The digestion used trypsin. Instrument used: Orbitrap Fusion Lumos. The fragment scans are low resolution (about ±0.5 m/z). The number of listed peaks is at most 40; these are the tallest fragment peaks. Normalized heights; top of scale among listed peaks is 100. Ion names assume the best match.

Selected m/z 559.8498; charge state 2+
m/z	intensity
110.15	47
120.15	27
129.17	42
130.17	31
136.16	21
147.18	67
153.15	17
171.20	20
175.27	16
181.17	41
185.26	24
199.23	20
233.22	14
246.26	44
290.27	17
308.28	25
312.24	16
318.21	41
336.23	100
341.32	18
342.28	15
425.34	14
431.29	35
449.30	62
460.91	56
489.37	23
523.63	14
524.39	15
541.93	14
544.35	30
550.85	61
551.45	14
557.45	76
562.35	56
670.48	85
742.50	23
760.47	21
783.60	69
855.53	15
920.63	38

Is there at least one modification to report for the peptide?
Yes. Modification list: acetylation on the N-terminus.

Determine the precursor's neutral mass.
That works out to 1117.685 Da: (m/z − 1.00728) × 2.

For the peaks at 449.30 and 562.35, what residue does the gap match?
The separation is 113.05, consistent with leucine or isoleucine (L/I) at residue mass 113.08.

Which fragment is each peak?
b3 336.23, y6 670.48, y5 557.45, y7 783.60, y1 147.18, b4 449.30, precursor-H2O²⁺ 550.85, y8²⁺ 460.91, b5 562.35, immonium H 110.15, y2 246.26, y1-H2O 129.17, b3-H2O 318.21, b2-H2O 181.17, y8 920.63, b4-H2O 431.29, b5-H2O 544.35, a3 308.28, b7-H2O 742.50, y9²⁺ 489.37, b7 760.47, a2 171.20, b2 199.23, y3-H2O 341.32, b8-H2O 855.53

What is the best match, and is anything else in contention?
{"(+42.01)-VGHILPTLVK": "85%", "something unlisted": "15%"}